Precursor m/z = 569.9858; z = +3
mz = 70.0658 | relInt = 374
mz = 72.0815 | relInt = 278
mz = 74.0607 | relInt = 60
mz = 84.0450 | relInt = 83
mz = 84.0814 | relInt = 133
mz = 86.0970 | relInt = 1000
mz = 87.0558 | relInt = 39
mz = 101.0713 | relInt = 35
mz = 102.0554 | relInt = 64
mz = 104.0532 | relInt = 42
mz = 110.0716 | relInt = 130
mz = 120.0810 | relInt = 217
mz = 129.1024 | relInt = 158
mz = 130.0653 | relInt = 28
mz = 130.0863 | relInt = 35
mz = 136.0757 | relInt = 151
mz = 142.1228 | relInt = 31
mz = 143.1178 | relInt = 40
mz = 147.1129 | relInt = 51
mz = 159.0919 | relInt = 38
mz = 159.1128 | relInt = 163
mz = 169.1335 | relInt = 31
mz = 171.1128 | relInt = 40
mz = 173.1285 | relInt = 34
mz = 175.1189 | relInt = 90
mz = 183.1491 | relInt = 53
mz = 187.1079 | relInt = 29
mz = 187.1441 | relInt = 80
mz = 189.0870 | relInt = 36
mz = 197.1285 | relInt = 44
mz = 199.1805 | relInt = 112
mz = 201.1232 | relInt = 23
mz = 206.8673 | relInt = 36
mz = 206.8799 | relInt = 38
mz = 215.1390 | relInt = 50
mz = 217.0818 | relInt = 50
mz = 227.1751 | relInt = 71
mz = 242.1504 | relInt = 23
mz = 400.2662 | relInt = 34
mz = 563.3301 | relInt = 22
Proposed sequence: LTEGIATLGAAFYPKR
Estimated probability: 90%
Calculated mass: 1706.9356 Da | Mass error: +0.0 ppm | Backbone bonds with an ion: 4 of 15 | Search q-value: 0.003 | Residues whose order the peaks leave open: L1-T2, E3-F12, P14-K15
Identified fragments: 70.0658 -> P immonium; 74.0607 -> T immonium; 84.0450 -> E-H2O immonium; 84.0814 -> K-NH3 immonium; 86.0970 -> L/I immonium; 102.0554 -> E immonium; 120.0810 -> F immonium; 136.0757 -> Y immonium; 143.1178 -> internal GI-CO; 171.1128 -> internal GI; 175.1189 -> y1; 187.1441 -> a2; 197.1285 -> b2-H2O; 215.1390 -> b2; 242.1504 -> internal GIA; 400.2662 -> y3; 563.3301 -> y4

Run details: Proteolysis: trypsin. Mass spectrometer: Q Exactive HF.